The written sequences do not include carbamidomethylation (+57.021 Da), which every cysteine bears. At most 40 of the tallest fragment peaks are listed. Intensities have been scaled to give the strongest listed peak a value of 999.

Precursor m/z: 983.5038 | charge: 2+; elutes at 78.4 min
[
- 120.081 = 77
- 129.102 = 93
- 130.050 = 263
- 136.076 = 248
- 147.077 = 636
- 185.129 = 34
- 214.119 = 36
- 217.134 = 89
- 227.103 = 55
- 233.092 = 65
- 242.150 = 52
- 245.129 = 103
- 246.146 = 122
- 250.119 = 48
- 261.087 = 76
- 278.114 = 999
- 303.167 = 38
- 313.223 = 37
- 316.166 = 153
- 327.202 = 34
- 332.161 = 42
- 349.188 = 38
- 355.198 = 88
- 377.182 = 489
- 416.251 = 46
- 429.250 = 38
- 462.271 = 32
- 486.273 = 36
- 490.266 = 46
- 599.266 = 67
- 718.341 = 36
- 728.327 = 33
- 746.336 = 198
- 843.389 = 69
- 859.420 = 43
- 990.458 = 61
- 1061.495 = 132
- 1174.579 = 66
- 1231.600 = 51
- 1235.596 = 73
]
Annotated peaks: imm(F) (120.081), y1-NH3 (130.050), imm(Y) (136.076), y1 (147.077), int(AL) (185.129), int(NV) (214.119), int(FP-CO) (217.134), int(PE) (227.103), int(ALG) (242.150), int(FP) (245.129), y2 (246.146), a2 (250.119), b2-NH3 (261.087), b2 (278.114), y3 (303.167), int(PFA) (316.166), int(NVL) (327.202), a3 (349.188), int(PEK) (355.198), b3 (377.182), y4 (416.251), int(PFAL) (429.250), a4 (462.271), int(PFALG) (486.273), b4 (490.266), int(PEKED) (599.266), int(PEKEDF) (746.336), b10 (1235.596)
Possible peptides:
1. YNVLPEKEDFPFALGVQ | very high
Formula: C93H136N20O27
Monoisotopic mass: 1964.9884 Da
Error: +2.4 ppm
Intensity explained: 85%
Cleavages seen: 8 of 16
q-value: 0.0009

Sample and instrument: Protein digestion was performed with trypsin. Instrument: Q Exactive; fragmentation: HCD.